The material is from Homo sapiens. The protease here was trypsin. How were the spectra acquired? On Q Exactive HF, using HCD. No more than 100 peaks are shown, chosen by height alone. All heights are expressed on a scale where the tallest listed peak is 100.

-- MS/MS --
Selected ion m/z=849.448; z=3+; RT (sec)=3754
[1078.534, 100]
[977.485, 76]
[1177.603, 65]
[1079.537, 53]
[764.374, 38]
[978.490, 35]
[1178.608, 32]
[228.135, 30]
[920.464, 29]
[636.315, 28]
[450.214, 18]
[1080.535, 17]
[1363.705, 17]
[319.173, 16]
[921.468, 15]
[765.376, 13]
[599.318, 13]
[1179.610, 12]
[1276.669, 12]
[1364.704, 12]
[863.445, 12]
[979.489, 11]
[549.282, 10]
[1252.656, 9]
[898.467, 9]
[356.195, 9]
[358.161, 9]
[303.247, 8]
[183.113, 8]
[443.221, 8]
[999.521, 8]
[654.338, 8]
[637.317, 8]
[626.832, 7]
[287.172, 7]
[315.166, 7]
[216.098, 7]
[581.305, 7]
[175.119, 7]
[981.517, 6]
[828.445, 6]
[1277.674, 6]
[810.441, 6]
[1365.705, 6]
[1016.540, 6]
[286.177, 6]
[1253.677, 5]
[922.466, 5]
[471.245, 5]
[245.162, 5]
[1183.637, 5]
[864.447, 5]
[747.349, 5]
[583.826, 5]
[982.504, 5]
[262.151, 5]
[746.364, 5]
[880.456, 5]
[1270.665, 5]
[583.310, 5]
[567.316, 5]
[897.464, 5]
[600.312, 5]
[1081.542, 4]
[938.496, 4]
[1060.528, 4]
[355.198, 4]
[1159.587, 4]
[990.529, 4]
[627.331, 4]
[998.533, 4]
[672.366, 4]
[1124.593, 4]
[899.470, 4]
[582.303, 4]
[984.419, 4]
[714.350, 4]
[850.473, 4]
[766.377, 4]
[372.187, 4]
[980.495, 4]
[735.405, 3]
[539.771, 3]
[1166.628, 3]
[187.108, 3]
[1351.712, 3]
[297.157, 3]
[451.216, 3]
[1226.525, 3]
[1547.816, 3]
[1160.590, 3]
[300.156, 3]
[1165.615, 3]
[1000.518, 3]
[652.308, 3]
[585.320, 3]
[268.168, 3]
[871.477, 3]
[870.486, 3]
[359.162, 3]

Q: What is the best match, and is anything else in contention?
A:
#1 GAVQSGVDK(+56.03)TK(+56.03)SVVTGGVQSVMGSR [fairly confident]

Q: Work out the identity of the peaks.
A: 175.12 y1, 187.11 internal SV, 216.10 internal QS, 228.14 b3, 262.15 y2, 268.17 internal K(+56.03)T-18, 286.18 internal K(+56.03)T, 297.16 internal VQS-18, 300.16 internal DK(+56.03), 315.17 internal VQS, 319.17 y3, 356.20 b4, 372.19 internal VQSG, 443.22 b5, 450.21 y4, 451.22 y4 iso1, 539.77 y11(2+), 549.28 y5, 581.31 b7-18, 582.30 b7-18 iso1, 583.31 b11-18(2+), 599.32 b7, 626.83 b12-18(2+), 627.33 b12-18(2+) iso1, 636.32 y6, 637.32 y6 iso1, 714.35 b8, 746.36 y7-18, 747.35 y7-17, 764.37 y7, 765.38 y7 iso1, 766.38 y7 iso2, 863.45 y8, 864.45 y8 iso1, 880.46 b9-18, 898.47 b9, 899.47 b9 iso1, 920.46 y9, 921.47 y9 iso1, 922.47 y9 iso2, 977.49 y10, 978.49 y10 iso1, 979.49 y10 iso2, 980.50 y10 iso3, 990.53 b20-18(2+), 999.52 b10, 1000.52 b10 iso1, 1060.53 y11-18, 1078.53 y11, 1079.54 y11 iso1, 1080.54 y11 iso2, 1081.54 y11 iso3, 1159.59 y12-18, 1160.59 y12-18 iso1, 1165.62 b11-18, 1166.63 b11-18 iso1, 1177.60 y12, 1178.61 y12 iso1, 1179.61 y12 iso2, 1183.64 b11, 1252.66 b12-18, 1270.67 b12, 1276.67 y13, 1277.67 y13 iso1, 1351.71 b13-18, 1363.71 y14, 1364.70 y14 iso1, 1365.71 y14 iso2, 1547.82 y15